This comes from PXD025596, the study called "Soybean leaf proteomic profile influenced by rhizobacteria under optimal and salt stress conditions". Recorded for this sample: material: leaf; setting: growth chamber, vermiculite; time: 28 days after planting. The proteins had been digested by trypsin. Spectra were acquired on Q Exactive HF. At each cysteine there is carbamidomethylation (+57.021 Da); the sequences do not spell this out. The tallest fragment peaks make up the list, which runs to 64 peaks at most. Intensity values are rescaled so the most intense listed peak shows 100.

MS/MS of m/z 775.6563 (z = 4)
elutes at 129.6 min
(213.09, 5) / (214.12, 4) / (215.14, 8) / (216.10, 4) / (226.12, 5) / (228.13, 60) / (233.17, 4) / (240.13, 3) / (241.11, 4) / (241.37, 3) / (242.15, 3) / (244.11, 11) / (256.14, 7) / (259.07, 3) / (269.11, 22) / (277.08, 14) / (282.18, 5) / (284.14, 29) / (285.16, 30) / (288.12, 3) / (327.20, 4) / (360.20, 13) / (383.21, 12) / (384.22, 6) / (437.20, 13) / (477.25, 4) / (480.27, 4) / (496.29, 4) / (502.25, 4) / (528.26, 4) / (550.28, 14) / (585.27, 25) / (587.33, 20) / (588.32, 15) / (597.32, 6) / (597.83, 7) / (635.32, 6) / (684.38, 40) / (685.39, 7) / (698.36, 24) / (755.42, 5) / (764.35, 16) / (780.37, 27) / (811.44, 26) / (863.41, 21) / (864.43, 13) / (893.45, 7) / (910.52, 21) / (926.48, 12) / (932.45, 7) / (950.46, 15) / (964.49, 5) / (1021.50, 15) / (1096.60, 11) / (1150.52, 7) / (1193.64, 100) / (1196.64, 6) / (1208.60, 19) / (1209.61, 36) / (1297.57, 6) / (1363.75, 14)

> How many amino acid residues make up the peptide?
The peptide has 29 residues.

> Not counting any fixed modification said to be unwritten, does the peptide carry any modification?
Yes, the peptide bears oxidation on M13.

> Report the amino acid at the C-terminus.
R (arginine).

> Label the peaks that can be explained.
y4 528.26, y5 585.27, y6 698.36, y7 811.44, y8 910.52, y9 1096.60, y10 1193.64, y10^2 597.32, y12 1363.75, b5 477.25, b7 635.32, b8 764.35, b9 863.41, b10 950.46, b11 1021.50, b12 1150.52, b13 1297.57, y5-H2O^2 284.14, y10-H2O^2 588.32, b3-NH3 226.12, b10-H2O 932.45, b11-H2O^2 502.25, int(VN) 214.12, int(NL) 228.13, int(EM[+15.9949]-H2O) 259.07, int(EM[+15.9949]) 277.08, int(NLG) 285.16, int(TGE) 288.12, int(LVN) 327.20, int(M[+15.9949]LV) 360.20, int(PWV) 383.21, y10^2 isotope 597.83

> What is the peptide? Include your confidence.
KGGAYTGEVSAEM[+15.9949]LVNLGIPWVIIGHSER (firm)

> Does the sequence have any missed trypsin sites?
After K1; 1 in total.

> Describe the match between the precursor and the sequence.
The computed m/z is 775.6538; the error is therefore +3.3 ppm.